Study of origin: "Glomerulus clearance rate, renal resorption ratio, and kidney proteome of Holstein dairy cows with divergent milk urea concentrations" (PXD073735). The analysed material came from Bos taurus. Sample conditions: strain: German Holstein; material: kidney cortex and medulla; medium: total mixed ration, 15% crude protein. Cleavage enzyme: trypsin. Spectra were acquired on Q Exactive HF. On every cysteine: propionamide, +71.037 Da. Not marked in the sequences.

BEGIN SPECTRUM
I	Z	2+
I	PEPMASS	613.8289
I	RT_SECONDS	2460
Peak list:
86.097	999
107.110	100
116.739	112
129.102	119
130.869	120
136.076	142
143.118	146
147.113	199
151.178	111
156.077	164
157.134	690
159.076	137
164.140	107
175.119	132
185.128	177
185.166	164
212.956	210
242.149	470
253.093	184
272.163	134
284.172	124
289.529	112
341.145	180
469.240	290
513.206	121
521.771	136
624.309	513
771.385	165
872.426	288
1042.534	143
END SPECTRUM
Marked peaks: 156.077 = y1, 284.172 = y2, 624.309 = y5, 771.385 = y6, 872.426 = y7, 1042.534 = y9, 521.771 = y9++, 185.128 = b2, 242.149 = b3, 157.134 = a2, 272.163 = int. GIT, 341.145 = int. PQD, 469.240 = int. PQDK, 86.097 = Imm-L/I
Proposed peptides:
  AIGITFPQDKH, 99%
Theoretical neutral mass: 1225.6455 Da
Explained intensity: 67%
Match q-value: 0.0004
Source protein: Trans-1,2-dihydrobenzene-1,2-diol dehydrogenase (DHDH, Q148L6)
Location: 325-335
Taxon: Bos taurus
Neutral mass: 1225.643 Da